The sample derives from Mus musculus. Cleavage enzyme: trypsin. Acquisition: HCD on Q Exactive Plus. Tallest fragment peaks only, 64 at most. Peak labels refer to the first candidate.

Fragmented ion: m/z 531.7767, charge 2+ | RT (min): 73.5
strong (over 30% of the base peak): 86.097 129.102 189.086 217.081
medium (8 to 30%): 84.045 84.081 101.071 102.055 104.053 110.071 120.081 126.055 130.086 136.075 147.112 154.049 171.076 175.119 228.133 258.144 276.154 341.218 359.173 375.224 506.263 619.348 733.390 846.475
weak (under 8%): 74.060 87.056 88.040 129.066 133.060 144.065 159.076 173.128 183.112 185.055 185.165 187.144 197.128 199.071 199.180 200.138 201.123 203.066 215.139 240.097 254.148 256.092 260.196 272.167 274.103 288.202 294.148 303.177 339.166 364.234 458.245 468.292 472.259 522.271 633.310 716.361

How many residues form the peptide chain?
9 amino acid residues.

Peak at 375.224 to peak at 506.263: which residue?
The residue matching the gap of 131.039 is methionine (M), residue mass 131.040.

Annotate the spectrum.
84.045 immonium E-H2O, 84.081 immonium K-NH3, 86.097 immonium L/I, 87.056 immonium N, 102.055 immonium E, 104.053 immonium M, 129.102 y1-H2O, 130.086 y1-NH3, 147.112 y1, 189.086 a2, 199.071 b2-H2O, 200.138 int(LN-CO), 217.081 b2, 228.133 int(LN), 258.144 y2-H2O, 276.154 y2, 341.218 int(LNL), 359.173 int(NLM), 375.224 y3, 458.245 int(NLMV), 472.259 int(LNLM), 506.263 y4, 619.348 y5, 716.361 y6-NH3, 733.390 y6, 846.475 y7

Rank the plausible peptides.
SELNLMVEK (almost certain)

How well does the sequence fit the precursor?
The theoretical m/z is 531.7786, which gives an error of -3.6 ppm.

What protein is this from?
Microtubule-actin cross-linking factor 1, isoforms 1/2/3/4 (Macf1, Q9QXZ0), residues 1133 to 1141.